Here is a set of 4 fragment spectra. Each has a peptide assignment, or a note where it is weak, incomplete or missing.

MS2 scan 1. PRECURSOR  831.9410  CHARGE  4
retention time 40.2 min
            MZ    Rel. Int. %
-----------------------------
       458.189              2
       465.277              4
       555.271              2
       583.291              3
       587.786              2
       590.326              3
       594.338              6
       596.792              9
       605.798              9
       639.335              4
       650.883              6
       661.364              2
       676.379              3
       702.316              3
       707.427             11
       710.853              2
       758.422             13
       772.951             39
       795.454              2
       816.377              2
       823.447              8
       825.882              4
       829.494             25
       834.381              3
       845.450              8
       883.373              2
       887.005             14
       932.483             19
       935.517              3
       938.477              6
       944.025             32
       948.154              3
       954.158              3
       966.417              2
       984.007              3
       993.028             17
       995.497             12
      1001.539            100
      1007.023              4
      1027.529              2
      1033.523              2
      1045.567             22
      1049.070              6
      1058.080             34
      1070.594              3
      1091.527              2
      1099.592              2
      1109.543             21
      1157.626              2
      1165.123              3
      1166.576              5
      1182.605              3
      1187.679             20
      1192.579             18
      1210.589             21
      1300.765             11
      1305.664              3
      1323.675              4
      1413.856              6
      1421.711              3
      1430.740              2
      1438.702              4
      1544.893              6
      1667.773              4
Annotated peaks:
y13++ 772.95
y14++ 829.49
y15++ 887.01
y13 1544.89
b16 1667.77
Top hit: SLPVDSAN(+0.98)QNPVSEIDLELVTEAATWLRKK - less likely; or SLPVDSANQN(+0.98)PVSEIDLELVTEAATWLRKK - less likely; or SLPVDSANQ(+0.98)NPVSEIDLELVTEAATWLRKK - less likely

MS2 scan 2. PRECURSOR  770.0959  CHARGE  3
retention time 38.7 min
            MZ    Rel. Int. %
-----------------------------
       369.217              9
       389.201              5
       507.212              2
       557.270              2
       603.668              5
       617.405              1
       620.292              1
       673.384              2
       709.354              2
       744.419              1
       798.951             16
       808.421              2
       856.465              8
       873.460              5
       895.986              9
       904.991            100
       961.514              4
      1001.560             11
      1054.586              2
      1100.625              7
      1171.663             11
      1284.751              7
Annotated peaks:
b4-H2O 369.22
y6 673.38
y7 744.42
y16++ 798.95
y17++ 856.47
y8 873.46
y18-H2O++ 895.99
y18++ 904.99
y9 1001.56
y21++ 1054.59
y10 1100.63
y11 1171.66
y12 1284.75
Top hit: TVVSIPN(+0.98)GPSALAVKEAAWGLAR - almost certain
Elemental formula: C104H170N28O31; Share of listed intensity explained: 89%; Cleavages seen: 11 of 22; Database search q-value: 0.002

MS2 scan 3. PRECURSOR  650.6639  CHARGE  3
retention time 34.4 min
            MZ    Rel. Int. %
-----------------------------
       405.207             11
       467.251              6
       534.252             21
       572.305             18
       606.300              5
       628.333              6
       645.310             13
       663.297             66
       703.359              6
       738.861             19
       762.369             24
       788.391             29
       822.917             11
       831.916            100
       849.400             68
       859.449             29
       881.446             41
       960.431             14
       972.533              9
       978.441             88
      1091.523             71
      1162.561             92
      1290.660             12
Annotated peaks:
y3 405.21
y4 534.25
y5 663.30
y13++ 738.86
y6 762.37
y14++ 788.39
y15-H2O++ 822.92
y15++ 831.92
y7 849.40
b9 859.45
y16++ 881.45
y8-H2O 960.43
b10 972.53
y8 978.44
y9 1091.52
y10 1162.56
y11 1290.66
Top hit: STVSVADKAIESVEETER - almost certain
Elemental formula: C80H136N22O34; Share of listed intensity explained: 93%; Cleavages seen: 13 of 17; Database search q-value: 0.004

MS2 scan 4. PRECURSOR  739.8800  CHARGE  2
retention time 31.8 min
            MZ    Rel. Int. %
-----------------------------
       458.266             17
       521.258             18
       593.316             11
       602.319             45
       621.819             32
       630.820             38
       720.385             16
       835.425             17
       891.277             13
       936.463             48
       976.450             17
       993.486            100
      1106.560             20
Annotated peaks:
y5 521.26
y12-H2O++ 593.32
y12++ 602.32
y13-H2O++ 621.82
y13++ 630.82
y8 835.43
y9 936.46
y10-NH3 976.45
y10 993.49
y11 1106.56
Top hit: FAGPLGTNSISTN(+0.98)AK - about even; or FAGPLGTN(+0.98)SISTNAK - about even

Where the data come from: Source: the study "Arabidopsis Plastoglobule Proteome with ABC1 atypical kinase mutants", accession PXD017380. Sample species: Arabidopsis thaliana. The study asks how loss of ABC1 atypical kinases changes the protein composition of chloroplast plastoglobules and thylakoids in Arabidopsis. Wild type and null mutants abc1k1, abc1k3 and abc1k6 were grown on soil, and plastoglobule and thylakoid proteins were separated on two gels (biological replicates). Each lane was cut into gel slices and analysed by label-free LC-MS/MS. Protease: trypsin. Data were collected on Q Exactive.